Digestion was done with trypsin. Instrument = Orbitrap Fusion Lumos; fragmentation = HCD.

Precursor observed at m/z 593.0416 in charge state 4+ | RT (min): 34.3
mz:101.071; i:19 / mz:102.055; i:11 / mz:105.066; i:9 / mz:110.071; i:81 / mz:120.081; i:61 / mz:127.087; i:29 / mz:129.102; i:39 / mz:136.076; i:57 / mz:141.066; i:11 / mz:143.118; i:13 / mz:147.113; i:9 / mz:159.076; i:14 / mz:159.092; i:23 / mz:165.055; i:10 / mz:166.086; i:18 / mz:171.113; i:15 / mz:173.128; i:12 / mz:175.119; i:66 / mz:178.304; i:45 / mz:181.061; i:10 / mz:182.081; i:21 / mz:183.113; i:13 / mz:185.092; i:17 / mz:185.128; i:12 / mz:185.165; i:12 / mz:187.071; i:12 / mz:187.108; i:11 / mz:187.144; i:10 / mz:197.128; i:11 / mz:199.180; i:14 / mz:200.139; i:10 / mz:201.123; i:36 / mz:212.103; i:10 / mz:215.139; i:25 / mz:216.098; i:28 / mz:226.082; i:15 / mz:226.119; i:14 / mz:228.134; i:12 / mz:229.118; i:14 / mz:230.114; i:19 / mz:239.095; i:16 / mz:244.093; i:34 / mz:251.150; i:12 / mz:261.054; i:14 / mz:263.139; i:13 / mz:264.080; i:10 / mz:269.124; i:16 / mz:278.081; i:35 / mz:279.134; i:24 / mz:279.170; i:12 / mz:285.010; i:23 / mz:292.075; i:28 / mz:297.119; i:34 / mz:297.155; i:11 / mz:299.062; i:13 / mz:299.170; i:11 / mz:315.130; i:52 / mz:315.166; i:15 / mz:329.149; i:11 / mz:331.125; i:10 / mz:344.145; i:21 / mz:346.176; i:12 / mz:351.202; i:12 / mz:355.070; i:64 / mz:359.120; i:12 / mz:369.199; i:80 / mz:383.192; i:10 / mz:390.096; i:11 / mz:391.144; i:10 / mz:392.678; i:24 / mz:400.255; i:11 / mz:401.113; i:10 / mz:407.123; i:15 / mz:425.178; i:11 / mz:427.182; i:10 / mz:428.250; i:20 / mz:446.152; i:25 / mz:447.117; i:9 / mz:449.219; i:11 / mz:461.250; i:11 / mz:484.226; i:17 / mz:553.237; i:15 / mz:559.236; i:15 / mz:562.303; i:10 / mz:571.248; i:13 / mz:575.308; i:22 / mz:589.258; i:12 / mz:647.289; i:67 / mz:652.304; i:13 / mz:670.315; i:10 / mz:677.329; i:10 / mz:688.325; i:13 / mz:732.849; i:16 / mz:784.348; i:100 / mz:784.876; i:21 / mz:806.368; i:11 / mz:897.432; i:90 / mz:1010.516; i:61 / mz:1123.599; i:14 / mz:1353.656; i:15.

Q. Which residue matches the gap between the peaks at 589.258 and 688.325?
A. The difference is 99.067, which corresponds to valine (V), residue mass 99.068.

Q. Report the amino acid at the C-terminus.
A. R (arginine).

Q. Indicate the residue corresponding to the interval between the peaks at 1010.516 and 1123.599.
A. The spacing comes out at 113.083. That corresponds to leucine or isoleucine (L/I), residue mass 113.084.

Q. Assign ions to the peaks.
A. 175.119 [y1], 369.199 [y3], 484.226 [y4], 647.289 [y5], 784.348 [y6], 392.678 [y6 2+], 897.432 [y7], 449.219 [y7 2+], 1010.516 [y8], 1123.599 [y9], 562.303 [y9 2+], 1353.656 [y11], 677.329 [y11 2+], 784.876 [y13 2+], 589.258 [b7], 688.325 [b8], 732.849 [y12-NH3 2+], 571.248 [b7-H2O], 670.315 [b8-H2O], 331.125 [internal SQD], 344.145 [internal DDI], 359.120 [internal QDD], 428.250 [internal QVLS], 446.152 [internal SQDD], 101.071 [imm Q], 110.071 [imm H], 136.076 [imm Y]

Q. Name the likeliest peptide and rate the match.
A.
  GGGSTTQVLSQDDIILHYDGHR (very strong, 99%)